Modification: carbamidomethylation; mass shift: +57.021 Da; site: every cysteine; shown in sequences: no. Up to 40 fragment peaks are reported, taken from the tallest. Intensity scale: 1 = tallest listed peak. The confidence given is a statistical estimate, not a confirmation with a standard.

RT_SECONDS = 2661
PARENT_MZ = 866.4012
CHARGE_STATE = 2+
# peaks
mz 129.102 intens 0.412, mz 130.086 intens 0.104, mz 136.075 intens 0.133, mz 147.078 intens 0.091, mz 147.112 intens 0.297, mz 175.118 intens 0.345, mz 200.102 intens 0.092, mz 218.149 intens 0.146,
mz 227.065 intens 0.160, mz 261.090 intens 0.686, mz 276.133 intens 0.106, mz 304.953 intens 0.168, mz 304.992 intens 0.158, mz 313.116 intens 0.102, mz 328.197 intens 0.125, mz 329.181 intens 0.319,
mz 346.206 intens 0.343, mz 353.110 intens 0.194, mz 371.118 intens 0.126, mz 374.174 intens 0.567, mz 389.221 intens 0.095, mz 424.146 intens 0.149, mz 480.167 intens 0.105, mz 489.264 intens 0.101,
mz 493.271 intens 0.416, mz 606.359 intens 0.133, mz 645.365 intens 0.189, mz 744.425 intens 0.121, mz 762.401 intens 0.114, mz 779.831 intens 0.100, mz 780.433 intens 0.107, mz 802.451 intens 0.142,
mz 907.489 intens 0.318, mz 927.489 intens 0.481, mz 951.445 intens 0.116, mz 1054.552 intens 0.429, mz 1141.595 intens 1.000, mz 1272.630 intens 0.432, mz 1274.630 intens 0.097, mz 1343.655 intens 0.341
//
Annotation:
* 129.102 = y1-H2O
* 130.086 = y1-NH3
* 136.075 = immonium Y
* 147.112 = y1
* 218.149 = y2
* 227.065 = b2-H2O
* 371.118 = b4-H2O
* 489.264 = y5
* 645.365 = y6
* 744.425 = y7
* 907.489 = y8
* 1054.552 = y9
* 1141.595 = y10
* 1272.630 = y11
* 1343.655 = y12
Sequence: EDGSAMSFYVRPSSAK, high, 99%
PTMs: none; Chemical formula: C74H114N20O26S; Theoretical neutral mass: 1730.7934 Da; Explained intensity: 45%; Bond coverage: 10 of 15; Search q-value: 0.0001; Protein match: Telomeric repeat-binding factor 2-interacting protein 1 (Terf2ip, Q91VL8); Residues: 24-39; Measured neutral mass: 1730.788 Da; Stretches of unproven order: E1-S4, P12-S14

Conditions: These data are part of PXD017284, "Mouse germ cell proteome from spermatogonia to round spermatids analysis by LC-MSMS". Organism: Mus musculus. The proteins underwent trypsin digestion. Mass spectrometer Q Exactive HF, fragmentation HCD.